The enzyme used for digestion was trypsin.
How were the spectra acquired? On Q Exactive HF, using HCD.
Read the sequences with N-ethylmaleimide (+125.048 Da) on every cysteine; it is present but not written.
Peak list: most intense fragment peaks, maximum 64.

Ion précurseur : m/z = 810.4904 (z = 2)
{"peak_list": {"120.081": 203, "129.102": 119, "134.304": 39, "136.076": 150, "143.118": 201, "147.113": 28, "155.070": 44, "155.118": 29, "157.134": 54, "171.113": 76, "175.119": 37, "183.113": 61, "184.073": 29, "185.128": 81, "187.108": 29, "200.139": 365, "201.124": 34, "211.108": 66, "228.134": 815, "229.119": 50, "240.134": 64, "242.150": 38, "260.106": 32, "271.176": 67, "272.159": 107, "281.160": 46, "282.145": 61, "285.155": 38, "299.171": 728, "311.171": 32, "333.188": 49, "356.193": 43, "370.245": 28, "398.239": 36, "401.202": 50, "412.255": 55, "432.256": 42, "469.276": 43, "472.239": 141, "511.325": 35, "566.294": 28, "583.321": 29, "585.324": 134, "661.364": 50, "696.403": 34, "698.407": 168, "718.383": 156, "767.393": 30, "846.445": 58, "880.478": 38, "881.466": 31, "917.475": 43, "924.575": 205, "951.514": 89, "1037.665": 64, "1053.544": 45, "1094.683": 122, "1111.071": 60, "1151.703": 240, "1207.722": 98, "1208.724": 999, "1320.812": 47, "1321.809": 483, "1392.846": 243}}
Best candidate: NLALGGGLLLLLAESR[Label:13C(6)15N(4)]
Confidence: 99%
Mass error: +1.0 ppm
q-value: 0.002
Order not fixed by the main ion series: N1-L2
Fragment assignments: {"y1": 185.128, "y2": 272.159, "y3": 401.202, "y4": 472.239, "y5": 585.324, "y6": 698.407, "y8": 924.575, "y9": 1037.665, "y10": 1094.683, "y11": 1151.703, "y12": 1208.724, "y13": 1321.809, "y14": 1392.846, "b2": 228.134, "b3": 299.171, "b4": 412.255, "b5": 469.276, "b7": 583.321, "b8": 696.403, "b2-NH3": 211.108, "b3-H2O": 281.160, "b3-NH3": 282.145, "b7-NH3": 566.294, "a2": 200.139, "a3": 271.176, "internal LG-CO": 143.118, "internal LG": 171.113, "internal ALG": 242.150, "internal LGGG": 285.155}